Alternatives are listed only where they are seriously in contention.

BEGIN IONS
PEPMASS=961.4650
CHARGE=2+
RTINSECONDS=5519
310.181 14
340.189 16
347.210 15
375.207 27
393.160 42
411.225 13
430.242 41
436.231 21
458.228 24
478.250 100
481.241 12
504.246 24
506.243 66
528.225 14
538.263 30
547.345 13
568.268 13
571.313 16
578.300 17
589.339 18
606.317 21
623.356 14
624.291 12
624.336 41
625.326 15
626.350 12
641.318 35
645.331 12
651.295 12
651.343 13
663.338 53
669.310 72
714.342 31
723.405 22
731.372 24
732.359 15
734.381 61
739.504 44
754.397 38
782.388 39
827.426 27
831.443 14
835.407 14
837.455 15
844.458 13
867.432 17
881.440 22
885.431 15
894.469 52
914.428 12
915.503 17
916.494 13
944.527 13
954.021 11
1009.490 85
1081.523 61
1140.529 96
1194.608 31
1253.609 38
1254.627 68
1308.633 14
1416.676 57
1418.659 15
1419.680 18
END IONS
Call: MGFGLYLMDGNVSNIYK (near certain, 99%)
Formula: C87H132N20O25S2
Precursor error: +2.1 ppm
Backbone bonds with an ion: 11 of 16
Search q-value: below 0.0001
Taxon: Homo sapiens
Observed mass: 1920.915 Da
Residues the ladder does not order: M1-G2, F3-G4, S13-I15, Y16-K17
Interpreted peaks: 310.181 [y2] | 393.160 [b4] | 478.250 [a5] | 481.241 [internal FGLY] | 506.243 [b5] | 606.317 [y5-18] | 624.336 [y5] | 651.295 [b6-18] | 669.310 [b6] | 723.405 [y6] | 754.397 [a7] | 782.388 [b7] | 837.455 [y7] | 867.432 [y15^2] | 894.469 [y8] | 1009.490 [y9] | 1140.529 [y10] | 1253.609 [y11] | 1416.676 [y12]

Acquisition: Organism: Homo sapiens. The protein sample was treated with trypsin for digestion. Recorded on timsTOF Pro.